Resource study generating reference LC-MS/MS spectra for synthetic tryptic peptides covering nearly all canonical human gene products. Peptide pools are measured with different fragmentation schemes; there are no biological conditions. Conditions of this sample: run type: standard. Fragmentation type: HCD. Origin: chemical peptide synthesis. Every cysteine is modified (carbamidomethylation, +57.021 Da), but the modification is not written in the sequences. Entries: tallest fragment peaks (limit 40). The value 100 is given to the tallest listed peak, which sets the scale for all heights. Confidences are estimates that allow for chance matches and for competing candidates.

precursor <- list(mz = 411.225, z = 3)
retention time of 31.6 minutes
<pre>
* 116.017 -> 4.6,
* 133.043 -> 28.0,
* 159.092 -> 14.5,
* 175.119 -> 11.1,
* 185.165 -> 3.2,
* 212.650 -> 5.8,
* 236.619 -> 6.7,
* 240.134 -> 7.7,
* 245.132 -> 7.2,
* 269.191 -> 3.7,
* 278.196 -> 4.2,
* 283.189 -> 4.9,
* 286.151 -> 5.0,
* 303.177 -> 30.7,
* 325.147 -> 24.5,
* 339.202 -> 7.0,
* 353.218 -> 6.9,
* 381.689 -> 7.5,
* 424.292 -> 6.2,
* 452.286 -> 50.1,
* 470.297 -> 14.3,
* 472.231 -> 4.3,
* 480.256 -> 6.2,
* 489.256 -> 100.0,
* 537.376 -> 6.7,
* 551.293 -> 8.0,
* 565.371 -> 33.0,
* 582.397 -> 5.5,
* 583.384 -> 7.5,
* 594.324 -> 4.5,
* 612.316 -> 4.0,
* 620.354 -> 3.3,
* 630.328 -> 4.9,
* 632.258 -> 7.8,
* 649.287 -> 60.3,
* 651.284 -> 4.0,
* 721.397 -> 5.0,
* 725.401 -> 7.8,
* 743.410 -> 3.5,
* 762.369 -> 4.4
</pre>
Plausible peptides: {"EKVILCWQR": "confident, 99%"}
Chemical formula: C55H90N16O14S
Calculated mass: 1230.6543 Da
Share of listed intensity explained: 84%
Precursor neutral mass: 1230.653 Da
Order not shown by the fragments: E1-I4
Identified fragments: 133.043 -> imm(C(cam)); 159.092 -> imm(W); 175.119 -> y(1); 236.619 -> y(3)-NH3²⁺; 240.134 -> b(2)-H2O; 245.132 -> y(3)²⁺; 283.189 -> b(5)-H2O²⁺; 286.151 -> y(2)-NH3; 303.177 -> y(2); 325.147 -> y(4)²⁺; 339.202 -> b(3)-H2O; 381.689 -> y(5)²⁺; 452.286 -> b(4)-H2O; 470.297 -> b(4); 472.231 -> y(3)-NH3; 489.256 -> y(3); 565.371 -> b(5)-H2O; 583.384 -> b(5); 632.258 -> y(4)-NH3; 649.287 -> y(4); 725.401 -> b(6)-H2O; 743.410 -> b(6); 762.369 -> y(5)